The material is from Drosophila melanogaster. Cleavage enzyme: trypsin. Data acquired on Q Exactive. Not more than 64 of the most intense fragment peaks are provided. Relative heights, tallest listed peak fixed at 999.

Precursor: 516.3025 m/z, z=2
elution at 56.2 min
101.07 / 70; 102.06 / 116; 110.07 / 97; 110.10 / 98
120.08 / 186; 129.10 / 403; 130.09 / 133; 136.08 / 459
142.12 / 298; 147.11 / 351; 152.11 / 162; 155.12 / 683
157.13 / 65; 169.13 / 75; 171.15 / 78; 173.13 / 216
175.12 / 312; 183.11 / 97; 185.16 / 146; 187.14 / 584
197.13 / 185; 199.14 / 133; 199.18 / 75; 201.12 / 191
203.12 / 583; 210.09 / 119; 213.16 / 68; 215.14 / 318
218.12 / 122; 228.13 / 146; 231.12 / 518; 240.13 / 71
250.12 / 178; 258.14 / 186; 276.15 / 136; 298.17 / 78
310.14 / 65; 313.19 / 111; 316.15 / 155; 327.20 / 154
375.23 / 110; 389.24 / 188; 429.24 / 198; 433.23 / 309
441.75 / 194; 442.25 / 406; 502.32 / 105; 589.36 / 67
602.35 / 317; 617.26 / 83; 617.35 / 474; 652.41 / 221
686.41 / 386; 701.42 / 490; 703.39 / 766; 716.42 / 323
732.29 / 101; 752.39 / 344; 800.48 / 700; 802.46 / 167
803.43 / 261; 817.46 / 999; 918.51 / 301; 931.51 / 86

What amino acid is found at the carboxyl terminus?
K, lysine.

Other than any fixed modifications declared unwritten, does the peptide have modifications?
Modifications to report: none.

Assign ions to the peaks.
147.11 -> y1, 276.15 -> y2, 389.24 -> y3, 502.32 -> y4, 617.35 -> y5, 716.42 -> y6, 817.46 -> y7, 918.51 -> y8, 215.14 -> b2, 129.10 -> y1-H2O, 130.09 -> y1-NH3, 258.14 -> y2-H2O, 197.13 -> b2-H2O, 298.17 -> b3-H2O, 187.14 -> a2, 316.15 -> int(TVD), 102.06 -> Imm-E

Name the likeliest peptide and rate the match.
LTTVDLIEK
Confidence: 99%

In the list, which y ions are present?
y1, y2, y3, y4, y5, y6, y7 and y8.

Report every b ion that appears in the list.
b2.

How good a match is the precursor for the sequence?
Against the calculated m/z of 516.3028, the error is -0.6 ppm.

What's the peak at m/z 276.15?
m/z 276.15, ion y2, the last 2 residues (EK), charge 1+.